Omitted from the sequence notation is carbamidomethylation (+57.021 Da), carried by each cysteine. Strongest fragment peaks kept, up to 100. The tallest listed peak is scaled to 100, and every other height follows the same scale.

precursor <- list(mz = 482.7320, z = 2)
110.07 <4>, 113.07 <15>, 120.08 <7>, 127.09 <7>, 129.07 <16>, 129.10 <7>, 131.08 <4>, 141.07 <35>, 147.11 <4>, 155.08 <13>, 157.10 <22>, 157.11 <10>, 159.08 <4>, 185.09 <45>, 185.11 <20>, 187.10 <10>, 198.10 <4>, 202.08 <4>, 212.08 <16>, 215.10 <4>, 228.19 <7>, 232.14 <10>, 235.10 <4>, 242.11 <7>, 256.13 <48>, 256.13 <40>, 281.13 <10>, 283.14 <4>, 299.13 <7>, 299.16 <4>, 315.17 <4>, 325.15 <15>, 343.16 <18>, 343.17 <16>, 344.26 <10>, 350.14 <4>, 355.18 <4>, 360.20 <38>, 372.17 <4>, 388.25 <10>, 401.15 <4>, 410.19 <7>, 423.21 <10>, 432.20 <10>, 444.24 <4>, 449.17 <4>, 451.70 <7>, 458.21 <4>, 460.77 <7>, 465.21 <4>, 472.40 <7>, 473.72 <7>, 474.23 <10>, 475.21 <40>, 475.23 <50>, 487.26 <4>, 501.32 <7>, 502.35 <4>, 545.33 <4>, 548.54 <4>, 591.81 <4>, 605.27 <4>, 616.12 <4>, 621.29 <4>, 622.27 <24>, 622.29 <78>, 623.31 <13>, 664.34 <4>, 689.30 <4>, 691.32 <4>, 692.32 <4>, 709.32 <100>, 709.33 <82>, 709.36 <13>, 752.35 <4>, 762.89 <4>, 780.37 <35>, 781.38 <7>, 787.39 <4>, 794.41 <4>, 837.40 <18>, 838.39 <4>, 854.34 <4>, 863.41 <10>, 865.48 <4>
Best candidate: (+26.02)-ASASVTCSR
How sure: 25%
Also possible: none found
Precursor neutral mass: 963.449 Da
Fragment ions: y5 622.29 | y6 709.33 | y7 780.37 | b2 185.09 | b3 256.13 | b4 343.16 | y1-H2O 157.11 | y5-NH3 605.27 | y6-H2O 691.32 | b4-H2O 325.15 | a2 157.10 | a4 315.17 | precursor-H2O++ 473.72 | y5 isotope 623.31 | y7 isotope 781.38

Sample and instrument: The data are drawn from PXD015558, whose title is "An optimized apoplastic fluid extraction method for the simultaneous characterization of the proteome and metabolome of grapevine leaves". Material from Vitis vinifera was analysed. Sample conditions: material: leaf apoplastic fluid; extract: apoplastic proteins, methanol/ammonium acetate precipitated, in-gel trypsin digest. Protein cleavage by trypsin. The mass spectrometer was TripleTOF 6600.